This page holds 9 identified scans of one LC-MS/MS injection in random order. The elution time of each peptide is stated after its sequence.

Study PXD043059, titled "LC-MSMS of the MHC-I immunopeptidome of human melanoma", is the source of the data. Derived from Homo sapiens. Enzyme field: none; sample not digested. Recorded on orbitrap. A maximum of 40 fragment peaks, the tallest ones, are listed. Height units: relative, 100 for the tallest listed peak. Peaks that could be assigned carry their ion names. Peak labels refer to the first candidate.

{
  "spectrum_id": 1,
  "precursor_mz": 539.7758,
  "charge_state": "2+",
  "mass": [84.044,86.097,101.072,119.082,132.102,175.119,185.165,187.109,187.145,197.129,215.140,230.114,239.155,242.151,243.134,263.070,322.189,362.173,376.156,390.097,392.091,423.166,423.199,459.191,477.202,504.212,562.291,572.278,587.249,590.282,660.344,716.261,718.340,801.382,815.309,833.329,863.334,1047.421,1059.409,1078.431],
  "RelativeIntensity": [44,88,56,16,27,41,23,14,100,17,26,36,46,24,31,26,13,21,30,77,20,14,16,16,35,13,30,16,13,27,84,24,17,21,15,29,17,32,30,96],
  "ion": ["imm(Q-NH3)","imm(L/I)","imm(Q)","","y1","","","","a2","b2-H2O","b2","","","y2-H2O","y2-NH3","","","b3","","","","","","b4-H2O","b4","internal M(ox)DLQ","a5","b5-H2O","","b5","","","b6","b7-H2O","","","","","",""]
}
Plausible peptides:
1. TIM(ox)DLQTQL, almost certain, 99%
tR = 68.1 min

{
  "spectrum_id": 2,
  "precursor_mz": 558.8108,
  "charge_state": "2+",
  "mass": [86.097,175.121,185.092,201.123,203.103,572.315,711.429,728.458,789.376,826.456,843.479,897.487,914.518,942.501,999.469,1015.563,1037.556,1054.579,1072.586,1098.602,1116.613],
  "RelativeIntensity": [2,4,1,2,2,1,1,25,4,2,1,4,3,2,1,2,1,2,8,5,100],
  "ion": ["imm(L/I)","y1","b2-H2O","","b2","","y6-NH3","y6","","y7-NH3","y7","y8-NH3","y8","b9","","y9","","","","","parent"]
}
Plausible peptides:
1. TTADGNILRR, almost certain, 99%
tR = 33.3 min

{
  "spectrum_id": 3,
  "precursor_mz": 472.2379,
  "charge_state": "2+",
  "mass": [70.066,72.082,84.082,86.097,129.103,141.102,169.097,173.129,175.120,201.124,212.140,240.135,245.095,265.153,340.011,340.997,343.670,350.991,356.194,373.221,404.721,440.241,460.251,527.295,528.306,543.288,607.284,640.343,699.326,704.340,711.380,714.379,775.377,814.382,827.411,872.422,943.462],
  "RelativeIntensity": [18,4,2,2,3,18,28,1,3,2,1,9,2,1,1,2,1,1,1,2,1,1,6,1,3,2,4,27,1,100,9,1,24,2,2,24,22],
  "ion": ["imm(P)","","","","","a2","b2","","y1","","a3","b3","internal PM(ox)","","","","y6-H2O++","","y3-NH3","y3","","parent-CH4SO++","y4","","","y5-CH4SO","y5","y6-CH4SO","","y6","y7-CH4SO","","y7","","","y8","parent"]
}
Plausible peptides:
1. APAPM(ox)SPTR, almost certain, 99%
tR = 22.1 min

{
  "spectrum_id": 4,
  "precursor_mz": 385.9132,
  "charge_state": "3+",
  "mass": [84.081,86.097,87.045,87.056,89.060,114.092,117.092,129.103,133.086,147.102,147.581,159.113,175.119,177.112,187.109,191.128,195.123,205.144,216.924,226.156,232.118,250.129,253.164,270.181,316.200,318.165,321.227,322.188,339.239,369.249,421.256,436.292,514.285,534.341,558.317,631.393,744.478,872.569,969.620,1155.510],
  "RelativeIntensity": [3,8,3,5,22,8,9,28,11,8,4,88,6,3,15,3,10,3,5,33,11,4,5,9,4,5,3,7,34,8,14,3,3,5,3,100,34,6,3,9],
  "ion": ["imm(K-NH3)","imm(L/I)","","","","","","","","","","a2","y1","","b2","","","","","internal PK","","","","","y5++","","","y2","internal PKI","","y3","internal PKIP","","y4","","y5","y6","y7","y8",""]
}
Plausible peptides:
1. SVPKIPLVFR, almost certain, 99%
tR = 75.0 min

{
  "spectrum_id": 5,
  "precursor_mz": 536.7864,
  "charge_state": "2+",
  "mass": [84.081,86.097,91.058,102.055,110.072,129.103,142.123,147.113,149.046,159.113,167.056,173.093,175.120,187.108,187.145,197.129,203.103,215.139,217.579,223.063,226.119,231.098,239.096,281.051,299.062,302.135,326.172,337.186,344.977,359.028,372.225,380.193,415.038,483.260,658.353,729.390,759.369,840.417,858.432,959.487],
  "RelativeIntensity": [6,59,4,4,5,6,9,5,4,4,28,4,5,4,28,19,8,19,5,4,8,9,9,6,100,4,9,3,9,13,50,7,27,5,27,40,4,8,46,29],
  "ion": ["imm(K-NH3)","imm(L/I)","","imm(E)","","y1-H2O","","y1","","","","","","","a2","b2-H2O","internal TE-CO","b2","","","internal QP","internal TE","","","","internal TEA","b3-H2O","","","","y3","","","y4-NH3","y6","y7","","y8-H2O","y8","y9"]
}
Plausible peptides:
1. ITEAGTQPQK, almost certain, 99%
tR = 20.6 min

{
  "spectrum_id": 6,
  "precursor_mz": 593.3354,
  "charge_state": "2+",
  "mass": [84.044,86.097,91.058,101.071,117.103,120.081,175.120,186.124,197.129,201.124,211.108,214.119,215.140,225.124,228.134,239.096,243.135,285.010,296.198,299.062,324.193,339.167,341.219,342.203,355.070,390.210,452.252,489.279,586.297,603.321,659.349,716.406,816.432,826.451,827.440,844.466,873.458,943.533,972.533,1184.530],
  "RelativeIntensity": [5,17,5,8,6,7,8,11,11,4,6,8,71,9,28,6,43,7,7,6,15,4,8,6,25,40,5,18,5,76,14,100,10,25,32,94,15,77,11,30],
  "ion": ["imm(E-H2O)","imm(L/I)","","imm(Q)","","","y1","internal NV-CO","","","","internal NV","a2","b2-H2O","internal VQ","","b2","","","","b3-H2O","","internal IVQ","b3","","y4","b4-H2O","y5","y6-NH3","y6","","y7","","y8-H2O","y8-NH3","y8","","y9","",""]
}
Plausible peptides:
1. EIVQLNVGGTR, almost certain, 99%
tR = 58.1 min

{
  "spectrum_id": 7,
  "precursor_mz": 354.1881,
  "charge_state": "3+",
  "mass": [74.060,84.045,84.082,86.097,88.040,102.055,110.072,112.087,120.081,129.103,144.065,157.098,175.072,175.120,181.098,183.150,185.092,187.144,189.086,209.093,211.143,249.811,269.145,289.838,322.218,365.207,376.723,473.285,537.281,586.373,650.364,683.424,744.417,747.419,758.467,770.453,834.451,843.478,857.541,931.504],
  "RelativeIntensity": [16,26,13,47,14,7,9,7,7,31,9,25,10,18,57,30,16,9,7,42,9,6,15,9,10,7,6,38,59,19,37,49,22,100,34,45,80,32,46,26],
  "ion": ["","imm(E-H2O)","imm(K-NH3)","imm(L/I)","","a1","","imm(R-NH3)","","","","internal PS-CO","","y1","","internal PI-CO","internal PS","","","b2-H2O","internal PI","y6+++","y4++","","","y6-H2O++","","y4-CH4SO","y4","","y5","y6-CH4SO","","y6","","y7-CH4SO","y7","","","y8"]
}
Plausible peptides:
1. EPSPISKM(ox)R, almost certain, 99%
tR = 21.9 min

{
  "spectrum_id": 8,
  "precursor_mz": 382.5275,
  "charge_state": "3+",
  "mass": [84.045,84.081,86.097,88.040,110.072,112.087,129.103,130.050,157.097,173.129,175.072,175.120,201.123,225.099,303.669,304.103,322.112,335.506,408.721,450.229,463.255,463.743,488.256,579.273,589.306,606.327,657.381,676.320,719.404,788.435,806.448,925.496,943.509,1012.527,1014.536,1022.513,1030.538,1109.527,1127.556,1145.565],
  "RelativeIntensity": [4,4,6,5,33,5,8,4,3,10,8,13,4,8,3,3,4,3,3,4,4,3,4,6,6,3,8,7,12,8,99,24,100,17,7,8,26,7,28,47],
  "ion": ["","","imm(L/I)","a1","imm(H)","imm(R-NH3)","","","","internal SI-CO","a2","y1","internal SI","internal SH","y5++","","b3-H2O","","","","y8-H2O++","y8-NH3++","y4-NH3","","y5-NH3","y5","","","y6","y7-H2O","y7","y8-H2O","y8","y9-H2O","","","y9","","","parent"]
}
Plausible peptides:
1. DSHSITSSRR, almost certain, 99%
tR = 14.3 min

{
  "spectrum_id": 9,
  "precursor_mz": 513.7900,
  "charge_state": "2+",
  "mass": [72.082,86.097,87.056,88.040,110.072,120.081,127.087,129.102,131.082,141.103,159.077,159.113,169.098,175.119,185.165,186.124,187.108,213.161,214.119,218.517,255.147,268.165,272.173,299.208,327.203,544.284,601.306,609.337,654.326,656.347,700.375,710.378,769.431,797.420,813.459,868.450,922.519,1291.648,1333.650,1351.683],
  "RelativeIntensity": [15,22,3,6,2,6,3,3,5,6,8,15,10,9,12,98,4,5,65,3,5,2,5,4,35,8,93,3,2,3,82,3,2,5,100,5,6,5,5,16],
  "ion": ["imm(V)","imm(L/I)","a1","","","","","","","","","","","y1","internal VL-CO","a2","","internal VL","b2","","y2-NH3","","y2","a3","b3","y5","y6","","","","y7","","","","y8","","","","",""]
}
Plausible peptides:
1. NVLVGGNTPR, almost certain, 99%
tR = 39.9 min